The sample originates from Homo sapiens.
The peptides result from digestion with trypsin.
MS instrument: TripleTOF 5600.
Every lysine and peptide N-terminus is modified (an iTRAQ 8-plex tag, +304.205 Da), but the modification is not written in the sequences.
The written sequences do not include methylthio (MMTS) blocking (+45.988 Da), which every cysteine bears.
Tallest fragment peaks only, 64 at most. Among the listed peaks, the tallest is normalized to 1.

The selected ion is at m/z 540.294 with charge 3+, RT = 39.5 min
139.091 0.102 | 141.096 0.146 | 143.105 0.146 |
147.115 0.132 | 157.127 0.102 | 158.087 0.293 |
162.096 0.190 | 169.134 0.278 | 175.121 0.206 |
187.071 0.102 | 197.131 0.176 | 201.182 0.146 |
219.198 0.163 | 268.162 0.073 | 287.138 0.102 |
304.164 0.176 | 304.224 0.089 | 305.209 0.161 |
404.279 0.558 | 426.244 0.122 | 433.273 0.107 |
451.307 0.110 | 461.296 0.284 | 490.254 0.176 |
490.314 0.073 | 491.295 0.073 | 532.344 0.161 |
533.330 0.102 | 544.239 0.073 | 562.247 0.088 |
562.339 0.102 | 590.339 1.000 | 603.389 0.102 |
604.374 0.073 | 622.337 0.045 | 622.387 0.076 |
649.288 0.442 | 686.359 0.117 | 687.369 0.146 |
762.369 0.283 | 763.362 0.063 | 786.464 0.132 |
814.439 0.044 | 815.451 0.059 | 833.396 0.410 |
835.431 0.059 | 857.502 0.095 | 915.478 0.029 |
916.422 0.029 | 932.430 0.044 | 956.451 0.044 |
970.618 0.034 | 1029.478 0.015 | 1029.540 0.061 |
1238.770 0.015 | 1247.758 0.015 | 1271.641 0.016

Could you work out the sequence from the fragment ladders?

With a charge of 3+, the precursor at m/z 540.294 amounts to 1617.860 Da as a neutral molecule.

The y-ion series, read from the C-terminus, with a start of 19.018 (water plus a proton):
y1 175.121: +156.103 = R
y2 304.164: +129.043 = E
y4 562.247: +258.083 = possibly E + E
y5 649.288: +87.041 = S
y6 762.369: +113.081 = L/I
y7 833.396: +71.027 = A
Gap from the last y ion to MH+: 785.47 = a gap, not read here

b ladder as read from the N-terminus, with a proton (1.007) as the base:
b1 404.279: +403.272 = V with the terminal +304.21
b2 461.296: +57.017 = G
b3 590.339: +129.043 = E
b5 786.464: +196.125 = a gap, perhaps P + V
b6 857.502: +71.038 = A

Partial sequence: VGE(196.125 Da)ALS(258.083 Da)ER. Any L could be I.

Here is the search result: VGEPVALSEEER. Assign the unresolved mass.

The gap of 196.125 is PV, calculated 196.121.
The gap of 258.083 is EE, calculated 258.085.
Whole peptide: calculated 1617.852 Da, measured 1617.860.

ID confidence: secure, 99%
Identified fragments: 175.12 [y1], 187.07 [internal GE], 287.14 [y2-NH3], 304.16 [y2], 404.28 [b1], 461.30 [b2], 544.24 [y4-H2O], 562.25 [y4], 562.34 [a3], 590.34 [b3], 649.29 [y5], 762.37 [y6], 786.46 [b5], 833.40 [y7], 857.50 [b6], 1029.54 [y9]